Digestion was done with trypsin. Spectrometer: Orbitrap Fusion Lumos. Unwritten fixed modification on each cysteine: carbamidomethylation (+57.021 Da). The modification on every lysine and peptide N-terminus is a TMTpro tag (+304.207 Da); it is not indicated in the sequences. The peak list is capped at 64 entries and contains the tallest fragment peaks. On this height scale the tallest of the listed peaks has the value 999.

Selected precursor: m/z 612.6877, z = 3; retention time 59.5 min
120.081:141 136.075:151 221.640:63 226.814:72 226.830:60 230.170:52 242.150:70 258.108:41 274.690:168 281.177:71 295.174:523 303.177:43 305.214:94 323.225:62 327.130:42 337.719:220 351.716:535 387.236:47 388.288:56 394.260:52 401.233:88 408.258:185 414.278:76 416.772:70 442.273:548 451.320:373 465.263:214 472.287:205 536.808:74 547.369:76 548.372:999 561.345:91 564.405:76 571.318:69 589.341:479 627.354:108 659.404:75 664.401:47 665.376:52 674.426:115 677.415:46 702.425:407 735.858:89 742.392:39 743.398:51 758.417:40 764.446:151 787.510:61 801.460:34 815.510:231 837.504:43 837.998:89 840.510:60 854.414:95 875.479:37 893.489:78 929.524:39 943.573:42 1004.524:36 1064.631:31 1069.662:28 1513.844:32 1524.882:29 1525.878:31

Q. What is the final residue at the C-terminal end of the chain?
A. K, lysine.

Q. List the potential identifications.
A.
#1 HFLLQESEPK - 99%

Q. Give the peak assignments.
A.
548.372 → y2
442.273 → b1
351.716 → b3 2+
295.174 → b2 2+
589.341 → b2
702.425 → b3
451.320 → y1
815.510 → b4
472.287 → b5 2+
408.258 → b4 2+
274.690 → y2 2+
764.446 → y4
120.081 → Imm-F
674.426 → a3
305.214 → tag ion
561.345 → a2
893.489 → y5
414.278 → a1
659.404 → y3-H2O
536.808 → b6 2+
242.150 → internal LQ
571.318 → b7-H2O 2+
221.640 → b1 2+
787.510 → a4
677.415 → y3
943.573 → b5
258.108 → internal QE
875.479 → y5-H2O
1004.524 → y6-NH3

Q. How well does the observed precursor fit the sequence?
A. Error -1.4 ppm vs. calculated m/z 612.6886.

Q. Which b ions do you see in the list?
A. b1, b2, b3, b4, b5 and b6.

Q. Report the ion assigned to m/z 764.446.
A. m/z 764.446 is y4: the last 4 residues (SEPK), charge 1+.

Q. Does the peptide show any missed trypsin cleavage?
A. There are none.